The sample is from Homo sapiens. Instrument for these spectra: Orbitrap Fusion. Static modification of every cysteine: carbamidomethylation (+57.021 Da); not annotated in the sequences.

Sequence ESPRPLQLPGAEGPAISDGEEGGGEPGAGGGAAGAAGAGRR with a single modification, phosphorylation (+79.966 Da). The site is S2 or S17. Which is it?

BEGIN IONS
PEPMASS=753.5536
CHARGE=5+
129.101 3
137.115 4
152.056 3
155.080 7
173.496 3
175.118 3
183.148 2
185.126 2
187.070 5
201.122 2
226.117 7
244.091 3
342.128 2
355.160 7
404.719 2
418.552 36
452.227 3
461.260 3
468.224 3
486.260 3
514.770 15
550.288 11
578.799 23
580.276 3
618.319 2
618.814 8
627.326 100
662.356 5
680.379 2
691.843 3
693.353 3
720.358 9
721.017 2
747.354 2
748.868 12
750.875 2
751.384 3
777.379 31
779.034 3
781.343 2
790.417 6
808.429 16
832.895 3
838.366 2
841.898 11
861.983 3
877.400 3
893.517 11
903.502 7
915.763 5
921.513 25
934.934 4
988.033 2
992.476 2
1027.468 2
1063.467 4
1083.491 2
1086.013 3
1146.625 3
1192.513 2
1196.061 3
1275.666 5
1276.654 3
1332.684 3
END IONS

The site is S17, and the peptide is written ESPRPLQLPGAEGPAIS(ph)DGEEGGGEPGAGGGAAGAAGAGRR. The fragment evidence, b7 at 808.429, b8 at 921.513 and b12 at 1275.666, agrees with S17 but not with S2.

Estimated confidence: 0.99
Fragment annotation:
ion	m/z
internal PG	155.08
y1	175.12
internal AI	185.13
internal EG	187.07
internal PGA	226.12
internal EGG	244.09
internal PGAE	355.16
b7^2	404.72
y16^3	418.55
b4-18	452.23
b8^2	461.26
y12^2	486.26
y13^2	514.77
y14^2	550.29
y15^2	578.80
y16-17^2	618.81
y16^2	627.33
b6-18	662.36
y17^2	691.84
y18^2	720.36
y19^2	748.87
y20^2	777.38
b7-18	790.42
b7	808.43
y21-18^2	832.90
y21^2	841.90
a8	893.52
b8-18	903.50
b8	921.51
y23^2	934.93
y26-98^2	1083.49
b11	1146.63
y29-98^2	1196.06
b12	1275.67
b12 iso1	1276.65
b13	1332.68